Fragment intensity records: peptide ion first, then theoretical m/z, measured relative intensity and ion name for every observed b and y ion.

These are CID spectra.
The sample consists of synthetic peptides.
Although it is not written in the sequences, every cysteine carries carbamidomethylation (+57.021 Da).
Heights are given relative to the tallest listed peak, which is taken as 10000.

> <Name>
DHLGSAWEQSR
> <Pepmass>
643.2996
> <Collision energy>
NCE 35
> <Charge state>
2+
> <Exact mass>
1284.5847
253.093=5000 = b(2);262.151=300 = y(2);366.177=4700 = b(3);384.177=100 = b(7)++;388.688=200 = y(6)++;390.210=1100 = y(3);423.199=900 = b(4);448.698=200 = b(8)++
510.231=700 = b(5);512.728=300 = b(9)++;517.257=300 = y(9)++;519.252=1500 = y(4);556.244=600 = b(10)++;581.268=1200 = b(6);585.786=4199 = y(10)++;705.331=2500 = y(5)
767.347=700 = b(7);776.369=2100 = y(6);863.401=1899 = y(7);896.390=500 = b(8);920.422=10000 = y(8);1024.448=400 = b(9);1033.506=6099 = y(9);1111.480=200 = b(10)
$$$$

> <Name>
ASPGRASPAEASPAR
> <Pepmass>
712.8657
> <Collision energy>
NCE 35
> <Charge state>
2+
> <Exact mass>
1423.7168
246.156=100 = y(2);256.129=100 = b(3);343.209=1000 = y(3);430.241=800 = y(4);462.730=200 = b(10)++;469.252=1700 = b(5);498.249=200 = b(11)++;501.278=9702 = y(5)
540.289=500 = b(6);541.765=100 = b(12)++;556.794=400 = y(11)++;585.305=100 = y(12)++;590.291=300 = b(13)++;625.810=6401 = b(14)++;627.321=900 = b(7);630.321=500 = y(6)
633.831=3301 = y(13)++;677.347=600 = y(14)++;701.358=400 = y(7);795.411=900 = b(9);798.410=5400 = y(8);885.442=3501 = y(9);924.453=10000 = b(10);956.480=6299 = y(10)
995.490=1700 = b(11);1082.522=3601 = b(12);1250.612=2300 = b(14)
$$$$

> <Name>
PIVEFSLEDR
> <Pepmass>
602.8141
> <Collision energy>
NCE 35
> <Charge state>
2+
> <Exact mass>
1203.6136
175.119=100 = y(1);211.144=2300 = b(2);290.146=600 = y(2);310.213=1300 = b(3);419.188=800 = y(3);439.255=1700 = b(4);497.746=100 = y(8)++;532.273=900 = y(4)
586.324=1300 = b(5);619.305=2700 = y(5);673.356=400 = b(6);766.373=3999 = y(6);786.440=200 = b(7);895.416=4800 = y(7);915.482=500 = b(8);994.484=10000 = y(8)
1030.509=400 = b(9);1107.568=500 = y(9)
$$$$

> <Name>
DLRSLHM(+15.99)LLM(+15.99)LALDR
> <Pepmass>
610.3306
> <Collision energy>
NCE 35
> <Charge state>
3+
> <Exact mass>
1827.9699
175.119=211 = y(1);290.146=631 = y(2);361.701=1579 = b(6)++;367.697=316 = y(6)++;385.219=211 = b(3);403.230=2842 = y(3);424.239=631 = y(7)++;435.219=6316 = b(7)++
472.251=316 = b(4);474.267=3368 = y(4);480.781=316 = y(8)++;491.761=10000 = b(8)++;548.303=4103 = b(9)++;554.299=2210 = y(9)++;585.336=1052 = b(5);587.351=4630 = y(5)
621.820=1368 = b(10)++;622.828=2104 = y(10)++;678.362=1579 = b(11)++;679.370=1474 = y(11)++;713.881=2631 = b(12)++;722.394=2842 = b(6);722.886=1895 = y(12)++;734.387=5786 = y(6)
770.423=842 = b(13)++;800.937=316 = y(13)++;827.936=2315 = b(14)++;847.471=3684 = y(7);869.430=316 = b(7);960.555=1158 = y(8);982.514=842 = b(8);1095.598=211 = b(9)
1107.590=631 = y(9);1244.649=105 = y(10)
$$$$

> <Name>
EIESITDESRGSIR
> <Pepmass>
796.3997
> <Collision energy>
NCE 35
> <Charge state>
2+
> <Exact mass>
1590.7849
243.134=200 = b(2);288.203=200 = y(2);372.177=300 = b(3);375.235=400 = y(3);402.720=7100 = y(7)++;432.257=1899 = y(4);459.209=300 = b(4);460.233=500 = y(8)++
510.757=800 = y(9)++;567.299=500 = y(10)++;572.293=500 = b(5);588.358=400 = y(5);609.286=200 = b(11)++;610.815=10000 = y(11)++;652.802=200 = b(12)++;673.340=200 = b(6)
675.390=5200 = y(6);709.344=200 = b(13)++;731.878=7998 = y(13)++;788.367=3101 = b(7);804.432=3401 = y(7);917.410=200 = b(8);919.459=400 = y(8);1004.442=1500 = b(9)
1020.507=500 = y(9);1160.543=1801 = b(10);1217.564=300 = b(11);1220.623=200 = y(11);1304.596=800 = b(12);1349.666=100 = y(12);1417.681=2200 = b(13)
$$$$

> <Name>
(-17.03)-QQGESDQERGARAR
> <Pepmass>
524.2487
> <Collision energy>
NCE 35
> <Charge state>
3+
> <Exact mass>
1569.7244
175.119=400 = y(1);240.098=1200 = b(2);246.156=400 = y(2);297.119=400 = b(3);408.233=200 = y(7)++;426.162=2400 = b(4);472.263=5400 = y(8)++;473.294=1700 = y(4)
513.194=10000 = b(5);530.316=500 = y(5);549.726=300 = b(10)++;585.245=600 = b(11)++;628.221=1500 = b(6);663.295=300 = b(12)++;666.324=6099 = y(12)++;698.814=200 = b(13)++
756.279=200 = b(7);885.322=500 = b(8)
$$$$

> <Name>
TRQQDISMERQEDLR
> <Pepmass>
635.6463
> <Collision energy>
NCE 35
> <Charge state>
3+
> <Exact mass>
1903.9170
258.156=100 = b(2);288.203=2600 = y(2);386.215=100 = b(3);403.230=200 = y(3);408.720=500 = y(6)++;473.241=100 = y(7)++;514.273=200 = b(4);532.273=100 = y(4)
582.277=400 = y(9)++;623.304=2100 = b(10)++;629.300=2700 = b(5);660.331=300 = y(5);696.333=200 = y(11)++;742.384=300 = b(6);751.854=400 = b(12)++;760.362=200 = y(12)++
809.368=10000 = b(13)++;816.432=100 = y(6);824.391=600 = y(13)++;829.416=200 = b(7);865.910=800 = b(14)++;960.457=200 = b(8);1089.499=300 = b(9)
$$$$

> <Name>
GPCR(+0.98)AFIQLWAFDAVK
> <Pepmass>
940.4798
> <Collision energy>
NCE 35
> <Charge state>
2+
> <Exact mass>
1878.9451
315.112=900 = b(3);317.218=500 = y(3);432.245=1801 = y(4);472.197=600 = b(4);543.234=400 = b(5);579.314=2800 = y(5);595.832=100 = y(10)++;615.808=200 = b(10)++
650.351=6602 = y(6);651.327=1300 = b(11)++;690.303=700 = b(6);724.861=100 = b(12)++;782.374=500 = b(13)++;783.427=300 = y(13)++;803.387=2000 = b(7);817.893=700 = b(14)++
836.430=8398 = y(7);863.443=1400 = y(14)++;867.427=600 = b(15)++;911.969=1000 = y(15)++;931.445=2700 = b(8);949.514=3899 = y(8);1044.530=2600 = b(9);1077.573=10000 = y(9)
1190.657=6699 = y(10);1230.609=2300 = b(10);1301.646=1400 = b(11);1337.725=7402 = y(11);1408.762=7998 = y(12);1448.714=1400 = b(12);1563.741=600 = b(13);1565.848=1000 = y(13)
1634.778=400 = b(14);1725.878=300 = y(14);1733.847=1000 = b(15)
$$$$

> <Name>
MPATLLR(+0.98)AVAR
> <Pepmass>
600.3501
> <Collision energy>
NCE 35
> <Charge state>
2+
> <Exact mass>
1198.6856
175.119=700 = y(1);229.101=1200 = b(2);246.156=3601 = y(2);287.177=200 = y(5)++;300.138=3301 = b(3);343.719=200 = y(6)++;345.224=3000 = y(3);400.261=800 = y(7)++
401.185=2000 = b(4);416.262=7500 = y(4);428.241=700 = b(8)++;450.785=1500 = y(8)++;477.776=800 = b(9)++;486.303=3101 = y(9)++;513.294=3501 = b(10)++;514.269=4399 = b(5)
534.830=8198 = y(10)++;573.347=6899 = y(5);627.353=3799 = b(6);686.431=10000 = y(6);784.439=900 = b(7);799.515=5498 = y(7);855.476=1100 = b(8);900.562=5400 = y(8)
954.544=3799 = b(9);971.600=5498 = y(9);1025.581=1700 = b(10);1068.652=1899 = y(10)
$$$$

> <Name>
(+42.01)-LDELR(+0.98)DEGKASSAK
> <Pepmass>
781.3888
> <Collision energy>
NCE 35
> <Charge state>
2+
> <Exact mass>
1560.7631
271.129=500 = b(2);305.182=300 = y(3);392.214=800 = y(4);400.171=3701 = b(3);463.251=1100 = y(5);486.219=100 = b(8)++;513.255=4299 = b(4);525.265=300 = y(10)++
550.267=200 = b(9)++;581.807=500 = y(11)++;585.786=200 = b(10)++;591.346=400 = y(6);629.302=200 = b(11)++;646.328=1801 = y(12)++;648.367=1801 = y(7);670.341=100 = b(5)
672.818=200 = b(12)++;703.842=700 = y(13)++;708.336=200 = b(13)++;892.437=10000 = y(9);914.410=400 = b(7);1049.522=1100 = y(10);1099.527=100 = b(9);1162.606=300 = y(11)
1170.564=300 = b(10);1257.596=200 = b(11);1415.665=100 = b(13)
$$$$

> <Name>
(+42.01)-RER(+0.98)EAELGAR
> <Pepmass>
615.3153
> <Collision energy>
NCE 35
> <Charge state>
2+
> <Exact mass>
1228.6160
175.119=400 = y(1);199.119=600 = b(1);246.156=200 = y(2);273.156=100 = y(5)++;303.178=1300 = y(3);328.162=1200 = b(2);343.167=300 = b(5)++;373.196=500 = y(7)++
416.262=10000 = y(4);451.738=400 = y(8)++;464.230=600 = b(7)++;485.247=800 = b(3);492.741=400 = b(8)++;516.259=300 = y(9)++;528.259=1100 = b(9)++;545.304=1000 = y(5)
685.326=500 = b(5);745.384=7998 = y(7);814.369=4600 = b(6);902.469=1000 = y(8);927.453=1899 = b(7);984.474=800 = b(8);1031.512=900 = y(9);1055.512=2300 = b(9)
$$$$

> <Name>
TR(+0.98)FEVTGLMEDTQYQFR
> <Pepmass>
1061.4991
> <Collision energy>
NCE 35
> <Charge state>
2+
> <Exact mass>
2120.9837
322.187=1000 = y(2);406.208=500 = b(3);450.246=2000 = y(3);535.251=900 = b(4);583.282=200 = b(10)++;613.309=5000 = y(4);634.320=1400 = b(5);735.367=700 = b(6)
741.368=2400 = y(5);744.843=300 = y(12)++;792.389=400 = b(7);794.377=100 = y(13)++;842.416=3301 = y(6);858.898=100 = y(14)++;905.473=2700 = b(8);932.433=1600 = y(15)++
957.442=4299 = y(7);974.443=200 = b(16)++;1010.975=200 = y(16)++;1036.513=2400 = b(9);1086.485=7900 = y(8);1165.556=1801 = b(10);1217.526=10000 = y(9);1280.583=1500 = b(11)
1330.610=1899 = y(10);1381.630=1000 = b(12);1387.631=7700 = y(11);1488.679=8101 = y(12);1509.689=2400 = b(13);1587.747=2100 = y(13);1672.752=1000 = b(14);1716.790=800 = y(14)
1800.811=1200 = b(15);1863.858=1300 = y(15);1947.879=700 = b(16)
$$$$

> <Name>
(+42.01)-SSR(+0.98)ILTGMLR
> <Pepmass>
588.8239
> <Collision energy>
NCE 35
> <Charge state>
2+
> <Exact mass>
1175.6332
175.119=1000 = y(1);288.203=5298 = y(2);289.160=500 = y(5)++;300.671=300 = b(5)++;374.167=1600 = b(3);419.243=2800 = y(3);445.226=400 = b(8)++;476.265=10000 = y(4)
480.787=1200 = y(8)++;487.251=6499 = b(4);524.303=2800 = y(9)++;577.313=6699 = y(5);600.335=1899 = b(5);690.397=5898 = y(6);701.383=4299 = b(6);758.404=700 = b(7)
803.481=2600 = y(7);889.445=3201 = b(8);960.566=200 = y(8);1002.529=3999 = b(9);1047.598=300 = y(9)
$$$$